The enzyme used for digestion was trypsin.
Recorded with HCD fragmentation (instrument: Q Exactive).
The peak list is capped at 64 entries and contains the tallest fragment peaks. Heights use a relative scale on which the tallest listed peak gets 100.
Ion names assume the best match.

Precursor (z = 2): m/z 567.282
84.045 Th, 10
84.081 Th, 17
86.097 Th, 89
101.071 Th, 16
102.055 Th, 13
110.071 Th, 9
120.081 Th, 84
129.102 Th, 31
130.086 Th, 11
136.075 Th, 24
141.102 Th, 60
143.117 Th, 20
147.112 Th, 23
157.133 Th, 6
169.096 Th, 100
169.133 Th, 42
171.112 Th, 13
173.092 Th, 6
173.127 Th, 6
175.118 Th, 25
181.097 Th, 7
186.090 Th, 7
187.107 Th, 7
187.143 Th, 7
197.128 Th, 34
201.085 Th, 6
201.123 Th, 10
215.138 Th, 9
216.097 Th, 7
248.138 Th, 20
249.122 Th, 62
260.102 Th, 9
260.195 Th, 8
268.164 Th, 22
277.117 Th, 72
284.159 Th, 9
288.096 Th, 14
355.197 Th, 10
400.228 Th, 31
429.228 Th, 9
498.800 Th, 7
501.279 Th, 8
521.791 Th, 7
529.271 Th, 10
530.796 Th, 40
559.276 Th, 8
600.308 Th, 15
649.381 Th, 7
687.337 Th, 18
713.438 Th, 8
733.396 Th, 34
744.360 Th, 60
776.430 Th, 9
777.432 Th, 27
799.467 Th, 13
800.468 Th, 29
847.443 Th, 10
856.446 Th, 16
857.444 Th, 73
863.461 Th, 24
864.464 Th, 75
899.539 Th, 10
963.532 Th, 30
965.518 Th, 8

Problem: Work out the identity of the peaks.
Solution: 175.118: y1, 400.228: y3, 529.271: y4, 600.308: y5, 687.337: y6, 744.360: y7, 857.444: y8, 429.228: y8^2+, 277.117: b2, 249.122: a2, 216.097: internal GSA, 84.045: immonium E-H2O, 86.097: immonium L/I, 101.071: immonium Q, 102.055: immonium E, 120.081: immonium F

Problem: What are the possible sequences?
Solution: FELGSAEPQR
Reliability: 0.99
Close rivals: n/a

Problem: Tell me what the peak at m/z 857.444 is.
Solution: m/z 857.444 is assigned as y8, that is, the last 8 residues (LGSAEPQR), charge 1+.

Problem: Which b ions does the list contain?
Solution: b2.

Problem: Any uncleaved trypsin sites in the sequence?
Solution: Missed sites: 0.